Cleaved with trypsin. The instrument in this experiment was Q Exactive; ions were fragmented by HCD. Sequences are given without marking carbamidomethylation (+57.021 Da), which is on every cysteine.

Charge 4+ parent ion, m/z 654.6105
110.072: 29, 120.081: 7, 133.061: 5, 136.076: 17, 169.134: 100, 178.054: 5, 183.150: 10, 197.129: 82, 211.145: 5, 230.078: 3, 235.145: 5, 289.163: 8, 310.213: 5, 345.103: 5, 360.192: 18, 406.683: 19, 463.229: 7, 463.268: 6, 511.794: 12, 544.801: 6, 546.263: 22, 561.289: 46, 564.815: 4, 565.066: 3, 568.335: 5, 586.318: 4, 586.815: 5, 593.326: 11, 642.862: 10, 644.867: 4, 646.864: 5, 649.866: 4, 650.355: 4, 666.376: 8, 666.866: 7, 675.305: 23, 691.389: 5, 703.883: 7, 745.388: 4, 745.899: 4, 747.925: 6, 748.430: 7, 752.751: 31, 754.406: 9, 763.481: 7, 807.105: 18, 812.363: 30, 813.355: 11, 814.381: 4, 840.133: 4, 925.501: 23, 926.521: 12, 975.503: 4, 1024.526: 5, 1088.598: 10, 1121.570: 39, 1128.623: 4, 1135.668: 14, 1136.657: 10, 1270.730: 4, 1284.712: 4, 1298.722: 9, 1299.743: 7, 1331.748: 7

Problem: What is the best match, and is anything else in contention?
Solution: PVYPQLRPGYIPIPVLHEGAENR [almost certain, 99%]

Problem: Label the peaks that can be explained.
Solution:
- y2, 289.163
- y5, 546.263
- y6, 675.305
- y7, 812.363
- y7 2+, 406.683
- y8 2+, 463.229
- y9, 1024.526
- y10, 1121.570
- y10 2+, 561.289
- y20 2+, 1128.623
- y20 3+, 752.751
- y20 4+, 564.815
- y21 3+, 807.105
- y22 3+, 840.133
- b2, 197.129
- b3, 360.192
- b10 2+, 586.318
- b11, 1284.712
- b11 2+, 642.862
- b12 2+, 691.389
- b13 2+, 747.925
- a2, 169.134
- precursor-NH3 4+, 650.355
- int IP-CO, 183.150
- int IP, 211.145
- int IPV, 310.213
- imm H, 110.072
- imm Y, 136.076
- y20 4+ isotope, 565.066
- b10 2+ isotope, 586.815
- b13 2+ isotope, 748.430